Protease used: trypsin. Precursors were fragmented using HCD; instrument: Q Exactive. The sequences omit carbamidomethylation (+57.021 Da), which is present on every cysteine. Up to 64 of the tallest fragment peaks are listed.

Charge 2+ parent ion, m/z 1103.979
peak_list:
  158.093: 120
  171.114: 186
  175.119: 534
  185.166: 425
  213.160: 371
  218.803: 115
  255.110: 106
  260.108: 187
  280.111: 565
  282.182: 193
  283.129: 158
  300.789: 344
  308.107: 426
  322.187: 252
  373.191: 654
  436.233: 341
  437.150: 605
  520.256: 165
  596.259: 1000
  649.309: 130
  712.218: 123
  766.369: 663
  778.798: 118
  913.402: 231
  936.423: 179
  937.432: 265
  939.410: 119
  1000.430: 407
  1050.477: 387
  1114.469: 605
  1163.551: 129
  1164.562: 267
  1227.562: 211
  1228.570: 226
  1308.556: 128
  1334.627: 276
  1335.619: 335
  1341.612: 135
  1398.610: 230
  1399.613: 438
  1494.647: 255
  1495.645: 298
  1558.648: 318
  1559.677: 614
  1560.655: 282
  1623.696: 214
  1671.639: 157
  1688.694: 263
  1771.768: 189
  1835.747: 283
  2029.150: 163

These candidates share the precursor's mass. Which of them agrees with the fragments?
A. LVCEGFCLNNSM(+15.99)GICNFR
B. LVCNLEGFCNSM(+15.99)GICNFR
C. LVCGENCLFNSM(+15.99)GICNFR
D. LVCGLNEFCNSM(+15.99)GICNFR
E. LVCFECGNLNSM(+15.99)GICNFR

Which one? E, LVCFECGNLNSM(+15.99)GICNFR. How many b and y ions does each candidate match? 11 for A, 10 for B, 10 for C, 10 for D and 16 for E.

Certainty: confident
Interpreted peaks: y4 596.259; y6 766.369; b3 373.191; y9 1114.469; internal CFE 437.150; internal CF-CO 280.111; y1 175.119; internal CF 308.107; a2 185.166; y8 1000.430; y9-CH4SO 1050.477; b2 213.160; y3 436.233; y12-CH4SO iso1 1335.619; y13 1558.648; y12-CH4SO 1334.627; y2 322.187; y7 913.402; y12 1398.610; y10 iso1 1228.570; y14-CH4SO 1623.696; y10 1227.562; internal VC 260.108; internal GI 171.114; b4 520.256; y11 1341.612; b5 649.309; y1-NH3 158.093